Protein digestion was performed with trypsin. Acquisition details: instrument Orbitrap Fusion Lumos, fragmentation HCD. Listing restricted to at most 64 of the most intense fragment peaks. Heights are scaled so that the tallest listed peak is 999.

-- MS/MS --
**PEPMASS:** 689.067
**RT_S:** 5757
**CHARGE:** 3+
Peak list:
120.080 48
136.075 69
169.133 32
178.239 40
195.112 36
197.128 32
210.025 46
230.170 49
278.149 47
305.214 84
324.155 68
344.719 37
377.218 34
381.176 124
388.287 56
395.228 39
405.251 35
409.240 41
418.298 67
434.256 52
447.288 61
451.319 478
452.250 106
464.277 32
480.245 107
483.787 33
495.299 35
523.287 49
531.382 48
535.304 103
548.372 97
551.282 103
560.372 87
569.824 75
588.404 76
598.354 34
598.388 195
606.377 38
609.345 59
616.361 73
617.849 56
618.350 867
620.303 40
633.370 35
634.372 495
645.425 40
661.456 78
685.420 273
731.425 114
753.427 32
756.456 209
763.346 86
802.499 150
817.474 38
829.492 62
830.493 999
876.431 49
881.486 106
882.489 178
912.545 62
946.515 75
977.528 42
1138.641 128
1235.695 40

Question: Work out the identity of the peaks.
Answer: 120.080 = immonium F, 169.133 = internal VP-CO, 195.112 = internal PP, 197.128 = internal VP, 305.214 = intact tag, 324.155 = internal PPE, 381.176 = internal PPEG, 434.256 = b1, 451.319 = y1, 480.245 = internal PPEGV, 535.304 = b2, 551.282 = internal PPEGVA, 569.824 = y8^2, 598.388 = y2, 606.377 = a3, 609.345 = y9-H2O^2, 616.361 = b3-H2O, 618.350 = y9^2, 634.372 = b3, 685.420 = y3, 731.425 = b4, 756.456 = y4, 802.499 = a5, 830.493 = b5, 912.545 = y6, 1138.641 = y8, 1235.695 = y9

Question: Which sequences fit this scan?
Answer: (tmtpro)-ETVPVPPEGVASFK(tmtpro)
Probability correct: 99%
Other candidates: -

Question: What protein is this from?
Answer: E3 ubiquitin-protein ligase TRIM56 (TRIM56, Q9BRZ2), residues 61 to 74.

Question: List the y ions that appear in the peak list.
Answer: y1, y2, y3, y4, y6, y8 and y9.

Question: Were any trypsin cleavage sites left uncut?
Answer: It has none.

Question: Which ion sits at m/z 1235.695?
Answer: That peak, m/z 1235.695, is y9: the last 9 residues (PPEGVASFK), charge 1+.